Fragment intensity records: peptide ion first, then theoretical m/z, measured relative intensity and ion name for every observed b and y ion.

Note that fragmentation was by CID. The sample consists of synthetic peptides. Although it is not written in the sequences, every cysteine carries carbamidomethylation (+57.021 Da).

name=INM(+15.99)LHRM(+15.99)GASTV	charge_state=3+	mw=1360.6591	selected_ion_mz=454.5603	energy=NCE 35
    (1143.540 1) (b10)
    (1056.508 1) (b9)
    (987.504 1) (y9)
    (985.471 1) (b8)
    (928.449 1) (b7)
    (874.420 1) (y8)
    (781.414 1) (b6)
    (737.361 1) (y7)
    (625.313 12) (b5)
    (624.795 17) (y11^2)
    (622.797 100) (b11^2)
    (581.260 1) (y6)
    (572.273 10) (b10^2)
    (567.773 8) (y10^2)
    (528.758 9) (b9^2)
    (494.256 2) (y9^2)
    (493.239 1) (b8^2)
    (488.254 1) (b4)
    (464.728 1) (b7^2)
    (391.211 1) (b6^2)
    (377.203 1) (y4)
    (375.170 1) (b3)
    (369.184 1) (y7^2)
    (313.160 1) (b5^2)
    (306.166 1) (y3)
    (228.134 1) (b2)
    (219.134 2) (y2)
END

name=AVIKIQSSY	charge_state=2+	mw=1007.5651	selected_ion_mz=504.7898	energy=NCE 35
    (937.535 1) (y8)
    (838.467 100) (y7)
    (827.499 65) (b8)
    (740.466 25) (b7)
    (725.383 34) (y6)
    (653.434 82) (b6)
    (597.288 15) (y5)
    (525.376 16) (b5)
    (484.204 14) (y4)
    (469.271 4) (y8^2)
    (419.737 25) (y7^2)
    (414.253 8) (b8^2)
    (412.292 7) (b4)
    (356.145 55) (y3)
    (327.221 1) (b6^2)
    (284.197 12) (b3)
    (269.113 18) (y2)
    (182.081 37) (y1)
    (171.113 25) (b2)
END

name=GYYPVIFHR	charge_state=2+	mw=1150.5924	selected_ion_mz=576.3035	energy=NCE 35
    (977.488 3) (b8)
    (931.515 6) (y7)
    (840.429 2) (b7)
    (768.452 100) (y6)
    (693.361 6) (b6)
    (671.399 6) (y5)
    (580.277 1) (b5)
    (572.330 4) (y4)
    (481.208 2) (b4)
    (466.261 58) (y7^2)
    (459.246 15) (y3)
    (384.729 45) (y6^2)
    (384.155 9) (b3)
    (336.203 1) (y5^2)
    (312.178 4) (y2)
    (286.669 1) (y4^2)
    (221.092 5) (b2)
    (175.119 2) (y1)
END

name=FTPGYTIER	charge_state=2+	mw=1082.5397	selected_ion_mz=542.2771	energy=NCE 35
    (936.479 1) (y8)
    (909.435 1) (b8)
    (835.431 24) (y7)
    (780.393 1) (b7)
    (738.378 1) (y6)
    (681.357 1) (y5)
    (667.309 1) (b6)
    (566.261 1) (b5)
    (518.293 1) (y4)
    (468.743 1) (y8^2)
    (418.219 100) (y7^2)
    (417.246 1) (y3)
    (403.198 1) (b4)
    (369.693 1) (y6^2)
    (346.176 1) (b3)
    (341.182 1) (y5^2)
    (304.162 1) (y2)
    (249.123 7) (b2)
    (175.119 1) (y1)
END

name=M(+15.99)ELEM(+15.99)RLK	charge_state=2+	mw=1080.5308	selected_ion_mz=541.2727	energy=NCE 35
    (935.432 64) (b7)
    (934.503 8) (y7)
    (822.348 16) (b6)
    (805.460 100) (y6)
    (692.376 82) (y5)
    (666.247 4) (b5)
    (563.333 75) (y4)
    (519.212 44) (b4)
    (468.220 47) (b7^2)
    (467.755 12) (y7^2)
    (416.298 19) (y3)
    (411.678 15) (b6^2)
    (403.234 72) (y6^2)
    (390.169 55) (b3)
    (346.692 5) (y5^2)
    (282.170 1) (y4^2)
    (277.085 49) (b2)
    (260.197 13) (y2)
END

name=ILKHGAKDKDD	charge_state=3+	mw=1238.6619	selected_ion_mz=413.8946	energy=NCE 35
    (885.406 8) (y8)
    (863.510 1) (b8)
    (748.483 4) (b7)
    (748.347 4) (y7)
    (691.326 1) (y6)
    (620.388 3) (b6)
    (620.289 3) (y5)
    (563.796 100) (y10^2)
    (553.819 6) (b10^2)
    (549.351 2) (b5)
    (507.254 96) (y9^2)
    (496.306 5) (b9^2)
    (492.329 6) (b4)
    (492.194 6) (y4)
    (443.207 42) (y8^2)
    (432.259 2) (b8^2)
    (377.167 8) (y3)
    (374.745 16) (b7^2)
    (374.677 16) (y7^2)
    (355.270 2) (b3)
    (346.167 2) (y6^2)
    (310.698 4) (b6^2)
    (310.648 4) (y5^2)
    (275.179 1) (b5^2)
    (249.072 2) (y2)
    (227.175 9) (b2)
    (189.087 1) (y3^2)
    (134.045 2) (y1)
END